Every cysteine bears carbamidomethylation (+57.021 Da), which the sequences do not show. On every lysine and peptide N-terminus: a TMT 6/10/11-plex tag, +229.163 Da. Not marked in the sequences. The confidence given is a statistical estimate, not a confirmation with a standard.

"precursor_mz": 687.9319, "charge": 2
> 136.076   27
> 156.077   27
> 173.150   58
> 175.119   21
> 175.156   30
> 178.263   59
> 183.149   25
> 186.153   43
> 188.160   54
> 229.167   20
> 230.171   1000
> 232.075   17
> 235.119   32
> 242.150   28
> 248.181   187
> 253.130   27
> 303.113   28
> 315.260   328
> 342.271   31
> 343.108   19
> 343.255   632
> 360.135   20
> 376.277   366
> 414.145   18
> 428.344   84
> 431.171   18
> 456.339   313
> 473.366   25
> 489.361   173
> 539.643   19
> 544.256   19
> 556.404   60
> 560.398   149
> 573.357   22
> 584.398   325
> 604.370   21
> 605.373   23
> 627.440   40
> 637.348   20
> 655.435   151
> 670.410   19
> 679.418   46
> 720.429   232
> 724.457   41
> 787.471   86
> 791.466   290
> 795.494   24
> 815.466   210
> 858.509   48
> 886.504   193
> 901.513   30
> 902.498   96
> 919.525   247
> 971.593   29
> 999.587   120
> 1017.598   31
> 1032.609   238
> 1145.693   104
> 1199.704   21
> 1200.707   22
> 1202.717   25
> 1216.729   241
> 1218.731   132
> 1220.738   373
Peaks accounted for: 376.28 is y1 +K | 489.36 is y2 +L | 560.40 is y3 +A | 720.43 is y4 +C | 791.47 is y5 +A | 919.53 is y6 +Q | 1032.61 is y7 +I | 343.26 is b1 +L | 456.34 is b2 +I | 584.40 is b3 +Q | 655.44 is b4 +A | 815.47 is b5 +C | 886.50 is b6 +A | 999.59 is b7 +L | 902.50 is y6-NH3 | 315.26 is a1 | 428.34 is a2 | 556.40 is a3 | 627.44 is a4 | 787.47 is a5 | 858.51 is a6 | 971.59 is a7 | 679.42 is parent-NH3++ | 232.08 is internal AC | 242.15 is internal IQ | 303.11 is internal ACA | 360.14 is internal QAC | 431.17 is internal QACA | 230.17 is tag ion
Proposed peptides: {"LIQACALK": "confident"}
Mods: only the fixed ones
Theoretical neutral mass: 1373.8470 Da
Share of listed intensity explained: 75%
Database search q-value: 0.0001
Measured neutral mass: 1373.849 Da
Residues the ladder does not order: none

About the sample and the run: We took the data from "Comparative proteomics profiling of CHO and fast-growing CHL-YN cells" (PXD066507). The sample comes from Cricetulus griseus. Sample details: tmt channels: CHO-K1-IgG cells, CHL-YN-IgG cells, lung tissue (triplicates); fraction: 24. The digesting enzyme was trypsin. Fragmentation by HCD; spectra measured on Orbitrap Fusion Lumos.